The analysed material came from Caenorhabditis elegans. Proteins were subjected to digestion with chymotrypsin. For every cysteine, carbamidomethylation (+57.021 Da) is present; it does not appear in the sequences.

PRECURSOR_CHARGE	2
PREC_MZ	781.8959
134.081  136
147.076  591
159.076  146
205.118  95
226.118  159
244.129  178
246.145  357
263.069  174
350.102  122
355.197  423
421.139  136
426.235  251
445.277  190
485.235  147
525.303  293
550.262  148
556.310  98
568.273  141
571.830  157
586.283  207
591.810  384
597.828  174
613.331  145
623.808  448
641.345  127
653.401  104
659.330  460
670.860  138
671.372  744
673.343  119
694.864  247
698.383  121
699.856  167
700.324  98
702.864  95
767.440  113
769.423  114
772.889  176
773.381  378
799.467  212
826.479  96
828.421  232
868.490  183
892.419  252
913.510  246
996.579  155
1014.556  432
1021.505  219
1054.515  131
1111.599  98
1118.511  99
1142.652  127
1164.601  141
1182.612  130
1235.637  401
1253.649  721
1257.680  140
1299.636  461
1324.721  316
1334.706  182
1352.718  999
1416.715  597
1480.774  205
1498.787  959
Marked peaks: [(147.076, "y1"), (246.145, "y2"), (445.277, "y4"), (671.372, "y6"), (799.467, "y7"), (913.510, "y8"), (1014.556, "y9"), (1142.652, "y10"), (571.830, "y10²⁺"), (1257.680, "y11"), (702.864, "y12²⁺"), (159.076, "b2"), (421.139, "b4"), (892.419, "b8"), (1118.511, "b10"), (623.808, "b11²⁺"), (659.330, "b12²⁺"), (1416.715, "b13"), (556.310, "y5-H2O"), (670.860, "y12-CH4SO²⁺"), (485.235, "b5-CH4SO"), (586.283, "b6-CH4SO"), (700.324, "b7-CH4SO"), (828.421, "b8-CH4SO"), (1054.515, "b10-CH4SO"), (1182.612, "b11-CH4SO"), (1253.649, "b12-CH4SO"), (1299.636, "b12-H2O"), (1352.718, "b13-CH4SO"), (699.856, "b13-H2O²⁺"), (772.889, "p-H2O²⁺"), (773.381, "p-NH3²⁺"), (244.129, "DK internal"), (263.069, "M(+15.99)D internal"), (350.102, "SM(+15.99)D internal"), (355.197, "KPE internal"), (426.235, "PEKA internal"), (525.303, "PEKAV internal")]
Peptide matches:
  ASM(+15.99)DKTNKPEKAVQ (99%)
Molecular formula: C64H111N19O24S
Theoretical neutral mass: 1561.7770 Da
Error: +0.2 ppm
Backbone bonds with an ion: 11 of 13
Protein: Synaptonemal complex protein 4 (syp-4, Q9N5K3)
Neutral mass: 1561.777 Da
Termini: one end was not made by the enzyme